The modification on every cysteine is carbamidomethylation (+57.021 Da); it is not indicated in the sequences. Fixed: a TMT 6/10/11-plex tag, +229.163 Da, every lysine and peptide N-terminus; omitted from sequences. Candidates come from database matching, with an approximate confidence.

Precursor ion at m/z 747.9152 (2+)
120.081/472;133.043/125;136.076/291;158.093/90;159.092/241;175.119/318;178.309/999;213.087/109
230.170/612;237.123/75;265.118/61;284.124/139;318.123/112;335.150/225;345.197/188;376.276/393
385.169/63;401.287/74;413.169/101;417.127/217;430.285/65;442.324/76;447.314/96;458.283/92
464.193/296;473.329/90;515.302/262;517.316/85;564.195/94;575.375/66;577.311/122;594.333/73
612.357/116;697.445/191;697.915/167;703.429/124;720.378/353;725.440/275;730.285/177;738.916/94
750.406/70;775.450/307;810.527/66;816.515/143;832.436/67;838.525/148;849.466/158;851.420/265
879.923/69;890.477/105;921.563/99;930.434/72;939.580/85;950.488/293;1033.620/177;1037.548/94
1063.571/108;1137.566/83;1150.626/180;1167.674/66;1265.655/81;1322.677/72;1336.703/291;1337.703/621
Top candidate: DLFDMVIVSAR (prob. 0.99)
Mods: only the fixed ones
Error: +2.9 ppm
Matched intensity: 32%
Bonds covered: 8 of 10
Stretches of unproven order: V8-A10
Interpreted peaks: 120.08 [immonium F]; 158.09 [y1-NH3]; 175.12 [y1]; 230.17 [cleaved tag]; 345.20 [b1]; 430.29 [a2]; 458.28 [b2]; 720.38 [b4]; 738.92 [precursor-H2O^2]; 775.45 [y7]; 851.42 [b5]; 890.48 [y8]; 950.49 [b6]; 1037.55 [y9]; 1063.57 [b7]; 1150.63 [y10]

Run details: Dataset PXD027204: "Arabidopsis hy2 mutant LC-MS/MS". Organism(s): Arabidopsis thaliana. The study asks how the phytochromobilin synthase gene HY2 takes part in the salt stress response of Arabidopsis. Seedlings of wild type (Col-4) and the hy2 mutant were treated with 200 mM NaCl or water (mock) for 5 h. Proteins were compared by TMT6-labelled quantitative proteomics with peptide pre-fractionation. Proteins were subjected to digestion with trypsin. Spectra were acquired by HCD fragmentation; the instrument was Orbitrap Fusion Lumos.